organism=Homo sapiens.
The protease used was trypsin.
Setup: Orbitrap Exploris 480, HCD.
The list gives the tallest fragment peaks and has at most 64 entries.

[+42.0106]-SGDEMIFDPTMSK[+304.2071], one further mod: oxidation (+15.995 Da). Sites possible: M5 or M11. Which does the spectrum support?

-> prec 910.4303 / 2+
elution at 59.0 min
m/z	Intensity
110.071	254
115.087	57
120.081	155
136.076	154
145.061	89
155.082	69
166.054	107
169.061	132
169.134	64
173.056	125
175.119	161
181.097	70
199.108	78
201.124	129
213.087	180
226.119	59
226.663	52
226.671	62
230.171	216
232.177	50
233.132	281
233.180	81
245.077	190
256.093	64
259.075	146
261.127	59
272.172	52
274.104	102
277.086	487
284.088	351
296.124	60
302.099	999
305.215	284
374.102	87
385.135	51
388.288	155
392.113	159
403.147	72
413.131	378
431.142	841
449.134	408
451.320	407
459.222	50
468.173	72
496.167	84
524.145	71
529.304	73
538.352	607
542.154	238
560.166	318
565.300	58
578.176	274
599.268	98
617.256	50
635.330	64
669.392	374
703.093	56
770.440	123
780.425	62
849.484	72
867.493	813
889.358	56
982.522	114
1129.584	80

M5 is the modified position, so the peptide reads [+42.0106]-SGDEM[+15.9949]IFDPTMSK[+304.2071]. Compatible with b5 at 578.176, y3 at 669.392 and y5 at 867.493: M5. Not compatible: M11.

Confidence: high
Peak annotations:
- imm F, 120.081
- int GD-CO, 145.061
- b2-H2O, 169.061
- int GD, 173.056
- int PT-H2O, 181.097
- int PT, 199.108
- int DP, 213.087
- int M[+15.9949]I-CO, 233.132
- int DE, 245.077
- int EM[+15.9949]-H2O, 259.075
- int M[+15.9949]I, 261.127
- a3, 274.104
- int EM[+15.9949], 277.086
- b3-H2O, 284.088
- b3, 302.099
- cleaved tag, 305.215
- int DEM[+15.9949]-H2O, 374.102
- int DEM[+15.9949], 392.113
- a4, 403.147
- b4-H2O, 413.131
- b4, 431.142
- int GDEM[+15.9949], 449.134
- y1, 451.320
- y2, 538.352
- b5-H2O, 560.166
- y7^2, 565.300
- b5, 578.176
- y3, 669.392
- y4, 770.440
- y5-H2O, 849.484
- y5, 867.493
- b8-CH4SO, 889.358
- y6, 982.522
- y7, 1129.584